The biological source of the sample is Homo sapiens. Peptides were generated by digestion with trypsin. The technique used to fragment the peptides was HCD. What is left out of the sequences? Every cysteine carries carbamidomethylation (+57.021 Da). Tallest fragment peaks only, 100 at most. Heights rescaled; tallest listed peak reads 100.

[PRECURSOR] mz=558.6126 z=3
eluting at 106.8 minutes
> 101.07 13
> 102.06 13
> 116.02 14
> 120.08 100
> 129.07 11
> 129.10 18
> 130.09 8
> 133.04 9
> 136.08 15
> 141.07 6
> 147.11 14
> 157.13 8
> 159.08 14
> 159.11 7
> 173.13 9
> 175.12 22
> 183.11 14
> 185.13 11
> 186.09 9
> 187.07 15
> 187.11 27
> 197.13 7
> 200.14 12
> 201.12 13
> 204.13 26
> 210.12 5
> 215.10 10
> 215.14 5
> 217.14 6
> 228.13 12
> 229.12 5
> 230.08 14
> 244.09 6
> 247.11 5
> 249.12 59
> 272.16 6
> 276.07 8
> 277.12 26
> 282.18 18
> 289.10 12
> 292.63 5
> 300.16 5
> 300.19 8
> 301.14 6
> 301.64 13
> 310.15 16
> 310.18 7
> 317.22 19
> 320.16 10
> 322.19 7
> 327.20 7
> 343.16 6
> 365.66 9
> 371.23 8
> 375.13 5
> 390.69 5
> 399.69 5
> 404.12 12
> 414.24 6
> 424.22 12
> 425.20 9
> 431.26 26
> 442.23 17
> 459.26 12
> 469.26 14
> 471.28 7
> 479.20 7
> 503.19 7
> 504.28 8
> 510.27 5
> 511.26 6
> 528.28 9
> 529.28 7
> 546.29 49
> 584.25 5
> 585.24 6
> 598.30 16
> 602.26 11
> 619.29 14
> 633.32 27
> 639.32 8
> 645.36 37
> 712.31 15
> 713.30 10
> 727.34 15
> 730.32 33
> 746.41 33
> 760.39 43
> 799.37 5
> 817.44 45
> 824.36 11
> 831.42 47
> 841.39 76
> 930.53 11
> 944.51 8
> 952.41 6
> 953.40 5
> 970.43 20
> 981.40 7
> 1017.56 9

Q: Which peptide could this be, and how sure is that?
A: QVVDCQLADVN[+0.9840]NIGK
P(correct): 0.98
Close rivals: none

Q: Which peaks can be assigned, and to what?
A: a1 (101.07), y1-H2O (129.10), y1-NH3 (130.09), immonium C(cam) (133.04), y1 (147.11), y3++ (159.11), y2-NH3 (187.11), a2 (200.14), y2 (204.13), b2-H2O (210.12), b2 (228.13), int LAD (300.16), y3-NH3 (300.19), b3-NH3 (310.18), y3 (317.22), b3 (327.20), int N[+0.9840]NI (343.16), int VDC (375.13), int DCQ (404.12), y4-NH3 (414.24), b4-H2O (424.22), b4-NH3 (425.20), y4 (431.26), b4 (442.23), int VDCQ (503.19), y5 (546.29), b5-H2O (584.25), b5-NH3 (585.24), b5 (602.26), y6 (645.36), b6-H2O (712.31), b6-NH3 (713.30), b6 (730.32), y7 (760.39), y8 (831.42), y9 (944.51)

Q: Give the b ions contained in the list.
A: b2, b3, b4, b5 and b6.

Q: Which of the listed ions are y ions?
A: y1, y2, y3, y4, y5, y6, y7, y8 and y9.

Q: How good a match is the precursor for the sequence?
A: Compared with the calculated m/z (558.6103), the error amounts to +4.1 ppm.

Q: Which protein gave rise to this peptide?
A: Cytosol aminopeptidase (LAP3, P28838), residues 441 to 455.